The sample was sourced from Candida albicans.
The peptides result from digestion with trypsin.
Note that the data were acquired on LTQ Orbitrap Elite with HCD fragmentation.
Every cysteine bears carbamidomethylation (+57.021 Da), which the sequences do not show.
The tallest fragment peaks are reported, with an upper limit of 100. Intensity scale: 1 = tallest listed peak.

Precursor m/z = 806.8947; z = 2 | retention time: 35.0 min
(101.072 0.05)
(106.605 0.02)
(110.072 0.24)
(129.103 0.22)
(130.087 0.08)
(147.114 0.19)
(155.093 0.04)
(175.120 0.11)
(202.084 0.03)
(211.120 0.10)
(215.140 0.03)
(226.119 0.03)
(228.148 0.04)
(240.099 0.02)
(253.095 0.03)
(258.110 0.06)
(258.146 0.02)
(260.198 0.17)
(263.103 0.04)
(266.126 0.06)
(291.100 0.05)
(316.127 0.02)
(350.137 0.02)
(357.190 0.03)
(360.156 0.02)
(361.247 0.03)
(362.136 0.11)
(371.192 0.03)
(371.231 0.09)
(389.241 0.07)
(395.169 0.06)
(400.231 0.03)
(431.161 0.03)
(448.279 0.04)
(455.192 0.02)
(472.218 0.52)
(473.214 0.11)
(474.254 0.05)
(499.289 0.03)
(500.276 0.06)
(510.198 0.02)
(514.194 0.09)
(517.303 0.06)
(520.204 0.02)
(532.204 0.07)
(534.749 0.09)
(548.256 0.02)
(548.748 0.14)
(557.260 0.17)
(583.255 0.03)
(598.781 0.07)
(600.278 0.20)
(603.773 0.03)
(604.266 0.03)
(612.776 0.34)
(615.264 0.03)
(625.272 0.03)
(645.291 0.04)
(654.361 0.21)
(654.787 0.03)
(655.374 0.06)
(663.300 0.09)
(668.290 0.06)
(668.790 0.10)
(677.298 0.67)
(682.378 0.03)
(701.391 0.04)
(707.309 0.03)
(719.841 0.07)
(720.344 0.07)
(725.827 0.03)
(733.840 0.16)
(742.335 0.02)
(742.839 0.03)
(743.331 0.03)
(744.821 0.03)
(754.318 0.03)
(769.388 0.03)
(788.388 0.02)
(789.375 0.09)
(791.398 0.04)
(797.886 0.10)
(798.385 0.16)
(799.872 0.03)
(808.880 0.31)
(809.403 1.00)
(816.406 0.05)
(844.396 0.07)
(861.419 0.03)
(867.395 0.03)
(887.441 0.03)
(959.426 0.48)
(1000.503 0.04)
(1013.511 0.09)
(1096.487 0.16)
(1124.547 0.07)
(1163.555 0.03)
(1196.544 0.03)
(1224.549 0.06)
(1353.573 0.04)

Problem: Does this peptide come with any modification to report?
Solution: The answer is no.

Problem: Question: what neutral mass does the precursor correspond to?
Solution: Neutral mass = 2 × (m/z − 1.00728) = 1611.775 Da.

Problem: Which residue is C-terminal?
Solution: It is lysine (K).

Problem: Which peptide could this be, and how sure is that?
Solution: AREDQPFDHQEIK (almost certain)

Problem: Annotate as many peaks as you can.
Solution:
101.07: immonium Q
110.07: immonium H
129.10: y1-H2O
130.09: y1-NH3
147.11: y1
211.12: b2-NH3
226.12: internal QP
228.15: b2
240.10: internal QE-H2O
253.10: internal DH
258.11: internal QE
260.20: y2
263.10: internal FD
266.13: internal HQ
357.19: b3
360.16: internal PFD
371.19: internal QEI
371.23: y3-H2O
389.24: y3
395.17: internal HQE
455.19: b4-NH3
472.22: b4
499.29: y4-H2O
500.28: y4-NH3
510.20: internal DHQE
517.30: y4
548.75: b9(2+)
583.26: b5-NH3
600.28: b5
603.77: b10-H2O(2+)
604.27: b10-NH3(2+)
612.78: b10(2+)
625.27: internal PFDHQ
654.36: y5
668.29: b11-H2O(2+)
668.79: b11-NH3(2+)
677.30: b11(2+)
733.84: b12(2+)
754.32: internal PFDHQE
769.39: y6
797.89: precursor-H2O(2+)
798.39: precursor-NH3(2+)
816.41: a7
844.40: b7
959.43: b8
1013.51: y8
1096.49: b9
1124.55: y9-NH3
1196.54: a10
1224.55: b10

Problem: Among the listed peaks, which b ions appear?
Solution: b2, b3, b4, b5, b7, b8, b9, b10, b11 and b12.

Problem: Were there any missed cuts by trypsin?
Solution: missed=1; after R2.

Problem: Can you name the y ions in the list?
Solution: y1, y2, y3, y4, y5, y6 and y8.

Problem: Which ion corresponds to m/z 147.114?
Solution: m/z: 147.114 | Ion: y1 | Description: the last residue (K), charge 1+